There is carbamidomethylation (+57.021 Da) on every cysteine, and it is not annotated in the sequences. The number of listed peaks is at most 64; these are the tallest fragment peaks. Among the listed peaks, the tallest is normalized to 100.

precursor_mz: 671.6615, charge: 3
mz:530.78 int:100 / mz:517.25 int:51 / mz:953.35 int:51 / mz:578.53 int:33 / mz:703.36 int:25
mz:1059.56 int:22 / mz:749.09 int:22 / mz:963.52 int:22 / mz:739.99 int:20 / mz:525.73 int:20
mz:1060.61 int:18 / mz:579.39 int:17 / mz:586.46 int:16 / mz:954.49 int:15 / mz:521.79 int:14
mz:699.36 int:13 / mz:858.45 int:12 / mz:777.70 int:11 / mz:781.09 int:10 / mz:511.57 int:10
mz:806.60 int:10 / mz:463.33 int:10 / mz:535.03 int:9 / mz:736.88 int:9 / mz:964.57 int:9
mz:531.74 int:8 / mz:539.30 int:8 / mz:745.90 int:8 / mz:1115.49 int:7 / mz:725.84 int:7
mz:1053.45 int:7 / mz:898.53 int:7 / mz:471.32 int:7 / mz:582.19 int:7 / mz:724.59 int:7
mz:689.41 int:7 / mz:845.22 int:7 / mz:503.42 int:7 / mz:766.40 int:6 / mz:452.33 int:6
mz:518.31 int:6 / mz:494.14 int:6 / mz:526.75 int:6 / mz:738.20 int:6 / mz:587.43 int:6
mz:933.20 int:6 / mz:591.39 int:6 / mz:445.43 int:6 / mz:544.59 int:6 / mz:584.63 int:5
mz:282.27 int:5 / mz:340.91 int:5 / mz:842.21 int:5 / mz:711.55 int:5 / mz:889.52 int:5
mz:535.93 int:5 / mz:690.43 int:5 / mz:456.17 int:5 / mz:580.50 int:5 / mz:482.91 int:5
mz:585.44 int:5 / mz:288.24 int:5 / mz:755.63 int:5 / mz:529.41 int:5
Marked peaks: y10++ = 530.78 | y5 = 517.25 | b7 = 953.35 | y7 = 703.36 | b12++ = 749.09 | y9 = 963.52 | b12-H2O++ = 739.99 | b8++ = 525.73 | b7 13C = 954.49 | y10-H2O++ = 521.79 | b11++ = 699.36 | b13++ = 777.70 | y9 13C = 964.57 | y5 13C = 518.31 | b4 = 529.41
Potential peptides:
- FMLHYNFPPYSVGEVGR (0.99)
Modifications: none
Formula: C95H133N23O24S
Precursor error: +0.6 ppm
Matched intensity: 49%
From protein: Polyribonucleotide nucleotidyltransferase (pnp, Q6MMS2)
Residues whose order the peaks leave open: F1-H4, Y5-F7, P9-Y10, E14-R17

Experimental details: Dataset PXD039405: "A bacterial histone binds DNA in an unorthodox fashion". Conditions of this sample: organism: Bdellovibrio bacteriovorus; material: cells; extract: sucrose gradient top fraction (soluble cytosolic proteins); method: LTQ Orbitrap Velos, CID, 120 min stepped gradient. The protease used was trypsin. Fragmentation type: CID. Fragments were measured at unit resolution, so match them within 0.5 m/z.